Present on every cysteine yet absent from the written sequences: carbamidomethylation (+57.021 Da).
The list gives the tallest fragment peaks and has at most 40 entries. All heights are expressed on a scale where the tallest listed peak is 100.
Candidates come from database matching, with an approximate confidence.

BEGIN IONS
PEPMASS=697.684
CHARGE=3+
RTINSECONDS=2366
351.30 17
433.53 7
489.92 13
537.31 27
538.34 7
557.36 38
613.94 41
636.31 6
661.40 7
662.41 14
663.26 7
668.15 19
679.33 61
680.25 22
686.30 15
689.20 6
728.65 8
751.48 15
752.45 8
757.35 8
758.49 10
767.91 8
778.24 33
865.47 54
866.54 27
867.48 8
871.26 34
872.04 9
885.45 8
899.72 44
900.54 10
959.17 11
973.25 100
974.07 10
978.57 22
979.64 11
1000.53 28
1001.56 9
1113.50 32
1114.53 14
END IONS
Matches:
1. VGEASIEAGADLINDVWGFK | 99%
Molecular formula: C94H143N23O31
Explained peaks:
351.30 → y(3)
433.53 → y(7)^2+
489.92 → y(8)^2+
537.31 → y(4)
538.34 → y(4) M+1
557.36 → b(6) or b(12)^2+
613.94 → b(13)^2+
636.31 → y(5)
668.15 → y(12)^2+
686.30 → b(7)
728.65 → b(15)^2+
751.48 → y(6)
752.45 → y(6) M+1
757.35 → b(8)
767.91 → y(14)^2+
778.24 → b(16)^2+
865.47 → y(7)
866.54 → y(7) M+1
871.26 → b(17)^2+
885.45 → b(10)
899.72 → b(18)^2+
959.17 → y(18)-H2O^2+
973.25 → b(19)^2+
978.57 → y(8)
979.64 → y(8) M+1
1000.53 → b(11)
1001.56 → b(11) M+1
1113.50 → b(12)
1114.53 → b(12) M+1

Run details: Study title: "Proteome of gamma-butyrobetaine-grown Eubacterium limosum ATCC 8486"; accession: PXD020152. Sample: Eubacterium limosum. Sample conditions: strain: ATCC 8486; genome: CP019962.1; material: cells; treatment: gamma-butyrobetaine as growth substrate; dose: 50 mM; medium: defined anaerobic low salt medium. Digestion enzyme: trypsin. The peptides were measured on Orbitrap Fusion. Fragment tolerance: 0.5 m/z.